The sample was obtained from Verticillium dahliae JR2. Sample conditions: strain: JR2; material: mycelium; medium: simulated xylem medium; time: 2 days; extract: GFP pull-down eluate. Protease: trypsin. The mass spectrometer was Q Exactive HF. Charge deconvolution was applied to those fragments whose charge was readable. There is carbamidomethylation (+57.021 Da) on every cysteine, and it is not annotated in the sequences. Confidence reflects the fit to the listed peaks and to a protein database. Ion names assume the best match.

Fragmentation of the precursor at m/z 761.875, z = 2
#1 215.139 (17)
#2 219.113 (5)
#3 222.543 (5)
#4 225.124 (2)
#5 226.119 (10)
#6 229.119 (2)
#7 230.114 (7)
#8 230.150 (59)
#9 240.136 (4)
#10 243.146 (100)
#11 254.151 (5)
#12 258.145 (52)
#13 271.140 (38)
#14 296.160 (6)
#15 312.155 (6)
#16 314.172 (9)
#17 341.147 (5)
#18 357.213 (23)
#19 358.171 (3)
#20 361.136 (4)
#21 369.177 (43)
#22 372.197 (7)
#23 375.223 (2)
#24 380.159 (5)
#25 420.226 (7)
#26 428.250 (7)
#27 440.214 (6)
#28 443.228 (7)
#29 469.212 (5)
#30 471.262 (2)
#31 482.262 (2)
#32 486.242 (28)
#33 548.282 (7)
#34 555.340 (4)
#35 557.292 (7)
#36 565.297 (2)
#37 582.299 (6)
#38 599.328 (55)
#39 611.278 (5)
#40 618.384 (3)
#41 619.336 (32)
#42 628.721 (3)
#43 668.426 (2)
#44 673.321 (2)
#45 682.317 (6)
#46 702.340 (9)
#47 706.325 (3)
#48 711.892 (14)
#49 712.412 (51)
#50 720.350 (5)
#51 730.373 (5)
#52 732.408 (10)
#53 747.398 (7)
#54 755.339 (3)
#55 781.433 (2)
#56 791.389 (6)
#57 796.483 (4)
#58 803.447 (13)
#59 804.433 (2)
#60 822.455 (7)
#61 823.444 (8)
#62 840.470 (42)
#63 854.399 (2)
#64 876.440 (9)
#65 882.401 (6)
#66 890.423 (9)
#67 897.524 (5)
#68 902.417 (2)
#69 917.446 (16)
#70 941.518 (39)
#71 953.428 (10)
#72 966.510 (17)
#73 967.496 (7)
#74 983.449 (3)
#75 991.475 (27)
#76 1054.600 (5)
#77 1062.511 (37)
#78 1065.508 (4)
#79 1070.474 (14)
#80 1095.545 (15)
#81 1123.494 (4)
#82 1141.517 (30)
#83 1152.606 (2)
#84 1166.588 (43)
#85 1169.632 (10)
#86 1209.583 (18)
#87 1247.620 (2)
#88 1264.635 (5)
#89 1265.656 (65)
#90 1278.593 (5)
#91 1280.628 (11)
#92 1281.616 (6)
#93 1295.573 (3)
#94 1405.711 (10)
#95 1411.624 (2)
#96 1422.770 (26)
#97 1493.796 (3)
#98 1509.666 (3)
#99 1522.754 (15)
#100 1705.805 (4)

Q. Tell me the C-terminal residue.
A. Lysine, K.

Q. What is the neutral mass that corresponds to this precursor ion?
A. First m/z − 1.00728, then × 2: 1521.735 Da.

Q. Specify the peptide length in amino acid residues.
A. Peptide length = 13 residues.

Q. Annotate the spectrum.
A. 215.139 is a(2), 225.124 is b(2)-H2O, 258.145 is y(2)-H2O, 296.160 is b(3)-H2O, 314.172 is b(3), 357.213 is y(3)-H2O, 375.223 is y(3), 443.228 is b(4)-H2O, 619.336 is y(5), 730.373 is y(6)-NH3, 747.398 is y(6), 876.440 is y(7), 983.449 is b(9)-H2O, 991.475 is y(8), 1062.511 is y(9), 1209.583 is y(10), 1280.628 is y(11), 1522.754 is prec

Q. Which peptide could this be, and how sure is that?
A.
  ELAFADEQPFVEK | 0.99

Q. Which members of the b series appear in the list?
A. b3.

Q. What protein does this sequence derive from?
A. AB hydrolase-1 domain-containing protein (BJF96_g9149, A0A2J8FL27), residues 255 to 267.

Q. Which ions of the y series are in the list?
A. y3, y5, y6, y7, y8, y9, y10 and y11.

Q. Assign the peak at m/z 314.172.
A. That's b(3) at m/z 314.172, in other words the first 3 residues (ELA), charge 1+.